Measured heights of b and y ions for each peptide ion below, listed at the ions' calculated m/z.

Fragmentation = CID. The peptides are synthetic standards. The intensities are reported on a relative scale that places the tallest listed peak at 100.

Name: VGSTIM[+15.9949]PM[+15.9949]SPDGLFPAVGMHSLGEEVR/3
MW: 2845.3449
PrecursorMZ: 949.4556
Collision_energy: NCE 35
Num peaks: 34
395.2087 2 y7++
403.2299 1 y3
458.2609 3 b5
557.7691 2 y10++
589.2940 4 y5
605.2963 6 b6
607.3033 2 y11++
691.3483 14 y13++
702.3781 2 y6
764.8824 2 y14++
789.4101 5 y7
849.3845 4 b8
907.4487 5 y17++
926.4690 5 y8
936.4165 2 b9
955.9751 2 y18++
999.4911 6 y19++
1029.4783 3 b20++
1057.5095 2 y9
1072.9943 2 b21++
1114.5310 9 y10
1121.5352 100 y21++
1129.5364 25 b22++
1148.4962 2 b11
1195.0529 37 y22++
1213.5994 2 y11
1251.5950 4 y23++
1287.0897 1 b25++
1318.6018 2 b13
1336.6239 1 b26++
1381.6892 7 y13
1465.6702 4 b14
1528.7577 1 y14
1698.8632 2 y16

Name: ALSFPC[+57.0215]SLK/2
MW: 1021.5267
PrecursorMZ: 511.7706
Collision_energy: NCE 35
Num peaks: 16
185.1284 19 b2
254.1334 3 y4++
260.1969 3 y2
272.1605 14 b3
302.6598 3 y5++
347.2289 7 y3
376.1940 3 y6++
419.2289 22 b4
476.2520 10 y8++
507.2596 2 y4
604.3123 41 y5
676.3123 3 b6
751.3807 17 y6
763.3444 3 b7
838.4128 100 y7
876.4284 5 b8

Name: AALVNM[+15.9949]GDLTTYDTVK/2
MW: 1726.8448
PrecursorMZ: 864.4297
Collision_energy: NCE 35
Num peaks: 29
256.1656 7 b3
347.2289 8 y3
355.2340 11 b4
462.2558 21 y4
469.2769 4 b5
616.3123 10 b6
625.3192 26 y5
630.2949 6 y11++
673.3338 3 b7
687.3163 40 y12++
726.3668 42 y6
736.8505 52 y13++
788.3607 12 b8
793.3925 69 y14++
827.4146 59 y7
828.9111 22 y15++
901.4448 12 b9
940.4986 32 y8
1002.4924 10 b10
1055.5255 13 y9
1103.5402 6 b11
1112.5470 78 y10
1259.5824 33 y11
1266.6035 7 b12
1373.6254 100 y12
1381.6304 6 b13
1472.6937 9 y13
1482.6781 3 b14
1581.7465 6 b15

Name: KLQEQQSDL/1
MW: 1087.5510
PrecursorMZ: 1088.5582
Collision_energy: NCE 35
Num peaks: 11
370.2449 2 b3
462.2195 16 y4
499.2875 10 b4
590.2780 3 y5
627.3461 13 b5
719.3206 6 y6
755.4046 21 b6
842.4366 17 b7
847.3792 6 y7
957.4636 100 b8
960.4633 16 y8